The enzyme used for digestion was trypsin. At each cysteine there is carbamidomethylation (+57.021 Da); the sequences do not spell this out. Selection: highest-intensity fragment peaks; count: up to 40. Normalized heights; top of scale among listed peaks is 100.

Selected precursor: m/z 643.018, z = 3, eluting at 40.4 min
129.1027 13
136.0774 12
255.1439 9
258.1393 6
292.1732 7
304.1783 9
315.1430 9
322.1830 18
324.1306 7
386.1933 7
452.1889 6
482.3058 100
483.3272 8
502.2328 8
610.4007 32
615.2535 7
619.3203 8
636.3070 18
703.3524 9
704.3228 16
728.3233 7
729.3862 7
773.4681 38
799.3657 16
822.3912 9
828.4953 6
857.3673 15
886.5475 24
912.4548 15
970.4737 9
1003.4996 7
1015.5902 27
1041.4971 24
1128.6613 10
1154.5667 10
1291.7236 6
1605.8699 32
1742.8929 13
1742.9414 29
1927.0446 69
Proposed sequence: ALHGEQYLELYKPLPR (confidence 0.99)
PTMs: none
Calculated mass: 1926.0363 Da
Cleavages seen: 9 of 15
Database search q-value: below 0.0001
Observed mass: 1926.032 Da
Ions assigned: 482.3058 y4; 1927.0446 p; 773.4681 y6; 610.4007 y5; 1605.8699 y13; 1742.9414 y14; 1015.5902 y8; 886.5475 y7; 1041.4971 b9; 322.1830 b3; 636.3070 b6; 799.3657 b7; 912.4548 b8; 136.0774 immonium Y; 1128.6613 y9; 1154.5667 b10; 255.1439 y2-NH3; 304.1783 b3-H2O; 324.1306 int(HGE); 1291.7236 y10; 452.1889 int(HGEQ)